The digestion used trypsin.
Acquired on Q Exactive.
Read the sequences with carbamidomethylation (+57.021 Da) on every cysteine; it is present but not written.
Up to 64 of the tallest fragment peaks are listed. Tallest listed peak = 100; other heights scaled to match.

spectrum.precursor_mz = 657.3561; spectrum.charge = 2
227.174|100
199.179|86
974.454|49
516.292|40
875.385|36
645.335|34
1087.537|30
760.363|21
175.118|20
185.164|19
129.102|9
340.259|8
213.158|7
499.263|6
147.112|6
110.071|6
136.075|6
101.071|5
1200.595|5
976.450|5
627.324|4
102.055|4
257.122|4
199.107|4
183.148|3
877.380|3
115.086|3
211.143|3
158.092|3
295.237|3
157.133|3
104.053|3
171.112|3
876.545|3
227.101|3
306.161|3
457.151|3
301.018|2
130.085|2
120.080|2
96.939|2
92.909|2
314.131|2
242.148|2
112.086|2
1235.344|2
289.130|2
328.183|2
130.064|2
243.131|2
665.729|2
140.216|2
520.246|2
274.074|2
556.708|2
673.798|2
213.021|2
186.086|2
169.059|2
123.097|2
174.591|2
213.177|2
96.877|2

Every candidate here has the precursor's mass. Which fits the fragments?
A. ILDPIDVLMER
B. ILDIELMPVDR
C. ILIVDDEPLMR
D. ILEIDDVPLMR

The peptide is ILIVDDEPLMR (C).

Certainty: high
Annotated peaks: b2 = 227.174, a2 = 199.179, y8 = 974.454, y4 = 516.292, y7 = 875.385, y5 = 645.335, y9 = 1087.537, y6 = 760.363, y1 = 175.118, int IV-CO = 185.164, b3 = 340.259, int IV = 213.158, y4-NH3 = 499.263, y5-H2O = 627.324, imm. E = 102.055, int EP-CO = 199.107, int PL-CO = 183.148, int PL = 211.143, y1-NH3 = 158.092, imm. M = 104.053, int EP = 227.101, y2 = 306.161, int DDEP = 457.151, imm. R-NH3 = 112.086, y2-NH3 = 289.130, int IVD = 328.183